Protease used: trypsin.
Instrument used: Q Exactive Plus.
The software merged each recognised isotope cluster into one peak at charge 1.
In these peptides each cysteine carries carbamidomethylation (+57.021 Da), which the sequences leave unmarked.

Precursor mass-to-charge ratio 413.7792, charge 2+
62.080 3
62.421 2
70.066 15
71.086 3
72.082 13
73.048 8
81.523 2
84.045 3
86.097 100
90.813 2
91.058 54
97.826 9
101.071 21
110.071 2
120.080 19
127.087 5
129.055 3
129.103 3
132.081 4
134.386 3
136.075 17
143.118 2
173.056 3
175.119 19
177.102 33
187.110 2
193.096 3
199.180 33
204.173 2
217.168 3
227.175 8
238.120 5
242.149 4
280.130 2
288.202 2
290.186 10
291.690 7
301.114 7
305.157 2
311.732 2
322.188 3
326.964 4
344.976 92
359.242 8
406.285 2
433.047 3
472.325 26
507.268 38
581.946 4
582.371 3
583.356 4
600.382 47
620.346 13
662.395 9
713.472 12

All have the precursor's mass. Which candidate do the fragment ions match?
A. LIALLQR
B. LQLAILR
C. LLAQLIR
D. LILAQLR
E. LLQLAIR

LLQLAIR, option E. The counts of b and y ions that match are 4 for A, 5 for B, 5 for C, 5 for D and 7 for E.

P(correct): 0.95
Fragment assignments:
Q-NH3 immonium: 84.045
L/I immonium: 86.097
Q immonium: 101.071
y1: 175.119
a2: 199.180
b2: 227.175
y2: 288.202
y3: 359.242
y4: 472.325
y5-NH3: 583.356
y5: 600.382
y6: 713.472